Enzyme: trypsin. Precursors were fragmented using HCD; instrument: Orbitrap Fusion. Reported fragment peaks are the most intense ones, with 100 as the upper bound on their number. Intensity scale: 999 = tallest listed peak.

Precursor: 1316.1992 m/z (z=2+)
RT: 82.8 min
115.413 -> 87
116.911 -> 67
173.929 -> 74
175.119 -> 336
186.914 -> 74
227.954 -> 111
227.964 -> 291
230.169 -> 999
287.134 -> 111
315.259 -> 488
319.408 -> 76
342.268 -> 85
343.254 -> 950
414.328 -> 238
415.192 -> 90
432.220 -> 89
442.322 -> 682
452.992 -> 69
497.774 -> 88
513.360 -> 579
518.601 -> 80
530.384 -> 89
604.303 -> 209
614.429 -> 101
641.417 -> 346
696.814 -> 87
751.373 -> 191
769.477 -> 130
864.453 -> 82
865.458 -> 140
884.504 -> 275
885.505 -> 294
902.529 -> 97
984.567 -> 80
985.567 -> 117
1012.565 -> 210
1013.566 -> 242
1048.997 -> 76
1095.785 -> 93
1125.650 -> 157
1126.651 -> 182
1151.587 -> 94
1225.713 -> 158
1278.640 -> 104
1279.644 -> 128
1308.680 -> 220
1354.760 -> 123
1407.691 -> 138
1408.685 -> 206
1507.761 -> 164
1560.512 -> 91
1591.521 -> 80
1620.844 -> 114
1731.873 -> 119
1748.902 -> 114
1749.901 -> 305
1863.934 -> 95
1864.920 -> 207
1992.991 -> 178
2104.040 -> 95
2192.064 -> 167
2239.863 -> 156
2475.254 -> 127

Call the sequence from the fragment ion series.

The precursor's neutral mass is 2630.384 Da, given m/z 1316.1992 and charge 2+.

The y series is read from the C-terminus and starts from water plus a proton (19.018):
y1 175.119: +156.101 = R
y3 432.220: +257.101 = a gap that fits A + W, or C(+57.02) + P, or E + Q (order open)
y5 604.303: +172.083 = a gap that fits A + T (order open)
y6 751.373: +147.070 = F
y7 864.453: +113.080 = L/I
y? 1278.640: +414.187 = a gap, left open
y? 1407.691: +129.051 = E
End of the y ladder to MH+: 1223.70 = a gap, left open

Reading from the N-terminal end, the b series starts at a proton (1.007):
b1 343.254: +342.247 = L/I with the terminal +229.16
b2 442.322: +99.068 = V
b3 513.360: +71.038 = A
b4 641.417: +128.057 = Q
b5 769.477: +128.060 = Q
b6 884.504: +115.027 = D
b7 1012.565: +128.061 = Q
b8 1125.650: +113.085 = L/I

Across the two ladders, b 1125.650 to the complement of y 1407.691: 99.06 = V

Sequence with mass gaps: [+229.1629]-LVAQQDQLVE<gap 414.187>LF<gap 172.083><gap 257.101>R. Mass does not tell L from I, so L stands for either.

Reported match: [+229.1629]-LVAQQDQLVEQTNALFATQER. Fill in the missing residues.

QTNA weighs 414.186, for the gap of 414.187.
AT weighs 172.085, for the gap of 172.083.
QE weighs 257.101, for the gap of 257.101.
The peptide's calculated mass is 2630.387 Da.

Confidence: 99%
Explained peaks: 175.119 = y(1) | 230.169 = tag ion | 287.134 = y(2)-NH3 | 315.259 = a(1) | 343.254 = b(1) | 414.328 = a(2) | 415.192 = y(3)-NH3 | 432.220 = y(3) | 442.322 = b(2) | 513.360 = b(3) | 604.303 = y(5) | 641.417 = b(4) | 751.373 = y(6) | 769.477 = b(5) | 864.453 = y(7) | 884.504 = b(6) | 885.505 = b(6) 13C | 984.567 = a(7) | 1012.565 = b(7) | 1013.566 = b(7) 13C | 1125.650 = b(8) | 1126.651 = b(8) 13C | 1278.640 = y(11) | 1279.644 = y(11) 13C | 1407.691 = y(12) | 1408.685 = y(12) 13C